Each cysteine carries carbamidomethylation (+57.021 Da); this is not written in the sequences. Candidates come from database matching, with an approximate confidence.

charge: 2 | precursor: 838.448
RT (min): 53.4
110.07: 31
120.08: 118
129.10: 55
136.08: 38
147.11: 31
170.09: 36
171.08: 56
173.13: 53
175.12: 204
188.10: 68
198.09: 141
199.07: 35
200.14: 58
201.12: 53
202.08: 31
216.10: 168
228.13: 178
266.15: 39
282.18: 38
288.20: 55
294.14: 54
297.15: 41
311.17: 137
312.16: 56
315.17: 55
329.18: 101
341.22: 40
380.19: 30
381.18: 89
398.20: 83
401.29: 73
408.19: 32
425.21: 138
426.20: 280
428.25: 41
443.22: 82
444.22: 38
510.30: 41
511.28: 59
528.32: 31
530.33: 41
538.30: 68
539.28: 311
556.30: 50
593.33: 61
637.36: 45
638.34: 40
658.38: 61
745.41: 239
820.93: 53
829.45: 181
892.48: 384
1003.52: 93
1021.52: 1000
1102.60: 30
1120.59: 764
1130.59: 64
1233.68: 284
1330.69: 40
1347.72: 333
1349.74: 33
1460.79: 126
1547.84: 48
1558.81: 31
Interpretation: QSLNLVEFSQEIIR
Reliability: 0.99
Mods: none
Calculated monoisotopic mass: 1674.8941 Da
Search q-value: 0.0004
Marked peaks:
175.12: y1 +R
288.20: y2 +I
401.29: y3 +I
530.33: y4 +E
658.38: y5 +Q
745.41: y6 +S
892.48: y7 +F
1021.52: y8 +E
1120.59: y9 +V
1233.68: y10 +L
1347.72: y11 +N
1460.79: y12 +L
1547.84: y13 +S
216.10: b2 +QS
329.18: b3 +L
443.22: b4 +N
556.30: b5 +L
1003.52: y8-H2O
1330.69: y11-NH3
198.09: b2-H2O
199.07: b2-NH3
311.17: b3-H2O
312.16: b3-NH3
425.21: b4-H2O
426.20: b4-NH3
538.30: b5-H2O
539.28: b5-NH3
637.36: b6-H2O
638.34: b6-NH3
188.10: a2
829.45: p-H2O^2
173.13: internal-SL-CO
200.14: internal-LN-CO
201.12: internal-SL
228.13: internal-LN
297.15: internal-SLN-H2O
315.17: internal-SLN
341.22: internal-LNL
428.25: internal-SLNL
120.08: immonium F

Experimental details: Protease used: trypsin. MS/MS on Orbitrap Exploris 480, fragmentation by HCD.